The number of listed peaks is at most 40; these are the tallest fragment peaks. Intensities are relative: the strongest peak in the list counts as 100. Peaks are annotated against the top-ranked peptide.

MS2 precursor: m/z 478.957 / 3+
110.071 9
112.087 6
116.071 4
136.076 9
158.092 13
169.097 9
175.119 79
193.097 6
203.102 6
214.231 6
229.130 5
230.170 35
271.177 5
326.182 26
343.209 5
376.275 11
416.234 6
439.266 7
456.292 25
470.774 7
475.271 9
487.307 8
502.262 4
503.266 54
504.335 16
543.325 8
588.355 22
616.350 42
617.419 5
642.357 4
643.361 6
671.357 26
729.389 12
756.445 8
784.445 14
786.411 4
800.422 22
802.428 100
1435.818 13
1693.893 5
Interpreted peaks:
y1 +K[TMT6plex]: 376.275
y2 +Q: 504.335
y3 +I: 617.419
b3 +TEK[TMT6plex]: 588.355
y2-NH3: 487.307
b5-H2O: 800.422
a2: 203.102
whole tag: 230.170
Peptide call: TEK[TMT6plex]ETIQK[TMT6plex] (70%); none of these (30%)
Measured neutral mass: 1433.849 Da

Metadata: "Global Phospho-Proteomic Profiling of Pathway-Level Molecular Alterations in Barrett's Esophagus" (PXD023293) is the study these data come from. The specimen is from Homo sapiens. Enzymatic digestion was performed using trypsin. Note that the instrument was Q Exactive HF-X. Fragments with a clear isotope pattern were recalculated as singly charged ions.